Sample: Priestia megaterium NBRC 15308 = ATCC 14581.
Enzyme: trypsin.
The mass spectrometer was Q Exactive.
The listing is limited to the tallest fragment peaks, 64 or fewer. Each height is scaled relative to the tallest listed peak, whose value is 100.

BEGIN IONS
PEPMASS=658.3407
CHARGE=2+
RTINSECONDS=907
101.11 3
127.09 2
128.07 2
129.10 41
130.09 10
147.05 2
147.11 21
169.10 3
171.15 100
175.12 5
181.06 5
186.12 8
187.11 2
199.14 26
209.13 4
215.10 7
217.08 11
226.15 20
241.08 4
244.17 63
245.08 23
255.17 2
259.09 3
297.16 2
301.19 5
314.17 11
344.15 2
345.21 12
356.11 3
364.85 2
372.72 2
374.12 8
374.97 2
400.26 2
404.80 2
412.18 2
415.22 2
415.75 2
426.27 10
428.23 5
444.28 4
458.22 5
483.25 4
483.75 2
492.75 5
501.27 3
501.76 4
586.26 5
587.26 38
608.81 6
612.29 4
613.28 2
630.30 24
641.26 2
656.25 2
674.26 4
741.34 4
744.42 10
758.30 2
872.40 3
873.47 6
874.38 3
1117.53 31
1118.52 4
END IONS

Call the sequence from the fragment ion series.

Neutral mass 1314.667 Da (precursor m/z 658.3407, 2+).

y-ion series, C-terminus onward, starting at 19.018 (water plus a proton):
y1 147.11: +128.09 = K
y2 244.17: +97.06 = P
y3 345.21: +101.04 = T
y4 444.28: +99.07 = V
y? 744.42: +300.14 = possibly H + Y, or N + W (order not shown)
y? 873.47: +129.05 = E
y? 1117.53: +244.06 = possibly D + E (order not shown)
Going from the last y ion to the whole peptide (MH+): 198.14 = perhaps V + V

From a start of one proton (1.007), the b ions read from the N-terminal end:
b2 199.14: +198.13 = perhaps V + V
b3 314.17: +115.03 = D
b? 872.40: +558.23 = a stretch that the mass alone does not identify

Between the cleavages of b 314.17 and y 873.47, by the precursor mass: 129.04 = E

These singly charged ions give only part of the sequence: <198.13>DEE<300.14>VTPK.

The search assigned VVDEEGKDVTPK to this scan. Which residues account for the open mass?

198.13: VV, 198.137 by calculation
300.14: GKD, 300.143 by calculation
Its calculated mass is 1314.667 Da, and the precursor gives 1314.667.

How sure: very high
Matched peaks:
mz,ion
147.11,y1 +K
244.17,y2 +P
345.21,y3 +T
444.28,y4 +V
744.42,y7 +GKD
372.72,y7++
873.47,y8 +E
501.76,y9++ +E
1117.53,y10 +D
608.81,y11++ +V
199.14,b2 +VV
314.17,b3 +D
872.40,b8
129.10,y1-H2O
130.09,y1-NH3
226.15,y2-H2O
426.27,y4-H2O
428.23,y8-H2O++
492.75,y9-H2O++
171.15,a2
186.12,int GK
187.11,int VD-CO
215.10,int VD
217.08,int DE-CO
241.08,int EE-H2O
245.08,int DE
259.09,int EE
344.15,int VDE
356.11,int DEE-H2O
374.12,int DEE
101.11,immonium K